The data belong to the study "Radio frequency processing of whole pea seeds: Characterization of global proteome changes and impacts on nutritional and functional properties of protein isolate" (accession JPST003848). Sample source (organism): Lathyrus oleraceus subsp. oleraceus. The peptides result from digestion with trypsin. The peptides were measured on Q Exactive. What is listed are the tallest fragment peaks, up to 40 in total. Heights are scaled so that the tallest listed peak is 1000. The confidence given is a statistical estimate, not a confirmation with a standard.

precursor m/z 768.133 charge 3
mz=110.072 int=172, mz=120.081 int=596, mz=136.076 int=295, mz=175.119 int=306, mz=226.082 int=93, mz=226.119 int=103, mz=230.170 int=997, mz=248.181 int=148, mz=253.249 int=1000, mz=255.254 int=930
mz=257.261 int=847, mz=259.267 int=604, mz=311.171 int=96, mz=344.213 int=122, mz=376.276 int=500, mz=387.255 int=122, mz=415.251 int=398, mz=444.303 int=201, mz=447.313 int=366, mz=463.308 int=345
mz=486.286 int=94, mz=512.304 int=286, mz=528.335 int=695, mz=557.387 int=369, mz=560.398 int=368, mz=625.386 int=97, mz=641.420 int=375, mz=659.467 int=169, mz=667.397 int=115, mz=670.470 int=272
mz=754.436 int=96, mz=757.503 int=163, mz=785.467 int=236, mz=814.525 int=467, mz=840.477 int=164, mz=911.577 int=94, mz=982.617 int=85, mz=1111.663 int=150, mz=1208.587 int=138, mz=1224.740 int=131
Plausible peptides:
1) (tmt)-TILLSGPAELYQQVLAK(tmt) | 99%
PTMs: a TMT 6/10/11-plex tag on the N-terminus and a TMT 6/10/11-plex tag on K17
Intensity explained: 37%
Bonds covered: 13 of 16
Source protein: AAA+ ATPase domain-containing protein (KIW84_025389, A0A9D4YI43)
Precursor neutral mass: 2301.377 Da
Marked peaks: 136.076 [imm(Y)], 226.119 [internal GPA], 230.170 [whole tag], 376.276 [y1], 444.303 [b2], 447.313 [y2], 557.387 [b3], 560.398 [y3], 659.467 [y4], 670.470 [b4], 757.503 [b5], 814.525 [b6], 911.577 [b7], 982.617 [b8], 1111.663 [b9], 1224.740 [b10]